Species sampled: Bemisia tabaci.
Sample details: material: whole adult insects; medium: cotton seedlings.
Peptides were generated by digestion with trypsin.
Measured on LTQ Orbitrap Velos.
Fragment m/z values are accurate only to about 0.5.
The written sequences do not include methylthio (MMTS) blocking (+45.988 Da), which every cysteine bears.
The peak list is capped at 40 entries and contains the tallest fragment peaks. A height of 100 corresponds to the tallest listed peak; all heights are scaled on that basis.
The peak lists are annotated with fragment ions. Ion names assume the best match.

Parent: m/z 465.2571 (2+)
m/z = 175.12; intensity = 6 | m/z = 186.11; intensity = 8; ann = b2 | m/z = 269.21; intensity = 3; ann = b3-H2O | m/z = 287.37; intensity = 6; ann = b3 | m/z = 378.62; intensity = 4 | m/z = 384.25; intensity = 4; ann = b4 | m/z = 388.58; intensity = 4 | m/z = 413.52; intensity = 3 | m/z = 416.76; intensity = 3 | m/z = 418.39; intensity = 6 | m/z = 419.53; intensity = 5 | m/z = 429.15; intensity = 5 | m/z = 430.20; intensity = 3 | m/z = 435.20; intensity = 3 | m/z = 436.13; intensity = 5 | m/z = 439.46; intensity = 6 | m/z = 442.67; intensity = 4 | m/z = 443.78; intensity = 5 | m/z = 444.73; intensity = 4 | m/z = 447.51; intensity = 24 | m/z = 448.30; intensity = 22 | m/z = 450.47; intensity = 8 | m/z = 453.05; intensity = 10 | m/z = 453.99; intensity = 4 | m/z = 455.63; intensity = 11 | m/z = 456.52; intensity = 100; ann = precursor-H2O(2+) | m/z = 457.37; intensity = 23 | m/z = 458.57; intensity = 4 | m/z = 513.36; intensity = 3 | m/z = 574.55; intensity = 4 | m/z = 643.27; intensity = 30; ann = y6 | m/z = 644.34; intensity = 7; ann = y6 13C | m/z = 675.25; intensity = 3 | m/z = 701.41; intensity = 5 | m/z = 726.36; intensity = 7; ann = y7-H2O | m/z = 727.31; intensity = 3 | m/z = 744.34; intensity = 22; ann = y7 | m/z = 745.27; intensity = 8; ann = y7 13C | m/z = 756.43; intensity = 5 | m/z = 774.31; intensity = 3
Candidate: GKTPAEAQK [strong]
Formula: C39H68N12O14
Precursor error: +2.0 ppm
Bond coverage: 3 of 8
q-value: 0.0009